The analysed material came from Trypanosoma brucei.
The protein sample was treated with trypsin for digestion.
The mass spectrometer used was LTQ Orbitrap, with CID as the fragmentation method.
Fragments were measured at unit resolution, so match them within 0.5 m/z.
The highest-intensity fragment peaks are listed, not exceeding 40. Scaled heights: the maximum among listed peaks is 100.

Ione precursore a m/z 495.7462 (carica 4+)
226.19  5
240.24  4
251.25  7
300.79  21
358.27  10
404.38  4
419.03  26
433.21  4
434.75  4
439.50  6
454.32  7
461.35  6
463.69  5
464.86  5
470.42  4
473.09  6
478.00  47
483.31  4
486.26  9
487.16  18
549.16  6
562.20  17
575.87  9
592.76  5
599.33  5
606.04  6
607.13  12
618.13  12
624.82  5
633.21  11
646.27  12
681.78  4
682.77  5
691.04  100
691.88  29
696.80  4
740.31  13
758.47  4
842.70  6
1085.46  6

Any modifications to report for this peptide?
The answer is no.

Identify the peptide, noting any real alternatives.
APKPAPKDDDDDDVPKEK, 99%

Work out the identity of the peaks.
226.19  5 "unassigned"
240.24  4 "unassigned"
251.25  7 "y4++"
300.79  21 "y5++"
358.27  10 "y6++"
404.38  4 "y3"
419.03  26 "unassigned"
433.21  4 "unassigned"
434.75  4 "unassigned"
439.50  6 "unassigned"
454.32  7 "unassigned"
461.35  6 "unassigned"
463.69  5 "unassigned"
464.86  5 "unassigned"
470.42  4 "unassigned"
473.09  6 "unassigned"
478.00  47 "unassigned"
483.31  4 "y4-H2O"
486.26  9 "unassigned"
487.16  18 "unassigned"
549.16  6 "unassigned"
562.20  17 "b6 or y15+++"
575.87  9 "b11++"
592.76  5 "unassigned"
599.33  5 "unassigned"
606.04  6 "unassigned"
607.13  12 "unassigned"
618.13  12 "unassigned"
624.82  5 "unassigned"
633.21  11 "b12++"
646.27  12 "unassigned"
681.78  4 "b13-H2O++"
682.77  5 "unassigned"
691.04  100 "b13++"
691.88  29 "unassigned"
696.80  4 "unassigned"
740.31  13 "b14++"
758.47  4 "y13++"
842.70  6 "y15++"
1085.46  6 "unassigned"

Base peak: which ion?
At m/z 691.04: b13++, corresponding to the first 13 residues (APKPAPKDDDDDD), charge 2+.